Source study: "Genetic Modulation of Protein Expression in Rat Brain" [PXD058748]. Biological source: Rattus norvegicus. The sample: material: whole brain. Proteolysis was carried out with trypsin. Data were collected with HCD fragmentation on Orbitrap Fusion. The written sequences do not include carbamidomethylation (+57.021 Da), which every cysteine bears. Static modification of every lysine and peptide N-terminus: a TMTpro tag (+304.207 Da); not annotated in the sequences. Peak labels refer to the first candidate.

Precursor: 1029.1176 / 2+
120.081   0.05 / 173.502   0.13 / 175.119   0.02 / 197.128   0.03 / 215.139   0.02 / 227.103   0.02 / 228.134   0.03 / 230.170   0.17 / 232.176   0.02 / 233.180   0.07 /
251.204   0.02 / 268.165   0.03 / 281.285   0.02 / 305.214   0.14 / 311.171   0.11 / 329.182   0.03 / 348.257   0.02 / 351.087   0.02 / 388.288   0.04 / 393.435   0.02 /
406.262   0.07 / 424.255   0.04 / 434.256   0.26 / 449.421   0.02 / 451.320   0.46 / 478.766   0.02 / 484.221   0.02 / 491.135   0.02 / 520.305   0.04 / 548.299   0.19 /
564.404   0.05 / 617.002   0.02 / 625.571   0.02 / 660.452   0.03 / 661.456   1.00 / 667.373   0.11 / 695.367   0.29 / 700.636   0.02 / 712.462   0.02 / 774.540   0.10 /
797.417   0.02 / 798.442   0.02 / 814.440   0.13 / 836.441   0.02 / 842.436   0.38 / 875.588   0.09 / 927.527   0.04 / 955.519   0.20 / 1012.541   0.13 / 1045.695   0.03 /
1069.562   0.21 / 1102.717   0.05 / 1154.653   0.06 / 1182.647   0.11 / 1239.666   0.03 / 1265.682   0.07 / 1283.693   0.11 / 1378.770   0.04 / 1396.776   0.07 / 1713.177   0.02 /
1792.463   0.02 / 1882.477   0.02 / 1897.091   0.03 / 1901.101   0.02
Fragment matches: 451.320 = y1, 564.404 = y2, 661.456 = y3, 774.540 = y4, 875.588 = y5, 1045.695 = y7, 1102.717 = y8, 434.256 = b1, 548.299 = b2, 695.367 = b3, 842.436 = b4, 955.519 = b5, 1012.541 = b6, 1069.562 = b7, 1182.647 = b8, 1283.693 = b9, 1396.776 = b10, 1265.682 = b9-H2O, 1378.770 = b10-H2O, 406.262 = a1, 520.305 = a2, 667.373 = a3, 814.440 = a4, 927.527 = a5, 1154.653 = a8, 197.128 = int(IT-H2O), 215.139 = int(IT), 228.134 = int(LGG), 329.182 = int(GGIT), 120.081 = imm. F, 305.214 = cleaved tag
Peptide: ENFFLGGITLPLK, near certain
Molecular formula: C86[13C]14H159N17[15N]4O24 | Bond coverage: 12 of 12 | Protein match: Phosphatidylinositol 4-phosphate 3-kinase C2 domain-containing subunit alpha (Pik3c2a, D3ZTF6) | Organism: Rattus norvegicus | Order not shown by the fragments: none